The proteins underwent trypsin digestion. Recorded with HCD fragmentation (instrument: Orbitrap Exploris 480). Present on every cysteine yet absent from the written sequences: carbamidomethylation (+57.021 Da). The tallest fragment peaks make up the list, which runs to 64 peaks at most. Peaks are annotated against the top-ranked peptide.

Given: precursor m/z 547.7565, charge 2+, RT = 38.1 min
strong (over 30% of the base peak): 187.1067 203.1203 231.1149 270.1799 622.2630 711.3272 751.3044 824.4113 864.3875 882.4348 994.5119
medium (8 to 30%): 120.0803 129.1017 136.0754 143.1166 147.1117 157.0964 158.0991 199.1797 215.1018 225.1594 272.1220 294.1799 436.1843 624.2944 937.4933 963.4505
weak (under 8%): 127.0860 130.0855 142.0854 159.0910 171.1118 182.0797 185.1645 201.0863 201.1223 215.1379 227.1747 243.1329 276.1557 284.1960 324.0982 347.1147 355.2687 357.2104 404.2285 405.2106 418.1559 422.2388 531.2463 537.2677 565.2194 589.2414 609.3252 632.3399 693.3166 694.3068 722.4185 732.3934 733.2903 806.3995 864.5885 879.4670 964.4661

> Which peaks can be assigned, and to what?
129.1017 [y1-18] | 130.0855 [y1-17] | 147.1117 [y1] | 159.0910 [immonium W] | 203.1203 [a2] | 231.1149 [b2] | 276.1557 [y2] | 436.1843 [y3] | 589.2414 [int(IEWC)] | 622.2630 [y4] | 733.2903 [y5-18] | 751.3044 [y5] | 864.3875 [y6] | 963.4505 [y7]

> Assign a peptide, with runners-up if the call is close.
1. MVIEWCEK | firm, 99%

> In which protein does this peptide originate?
Skp1-related protein (skr-9, G5EFA9), residues 76 to 83 (other genes whose proteins hold it: 3).

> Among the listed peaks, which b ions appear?
b2.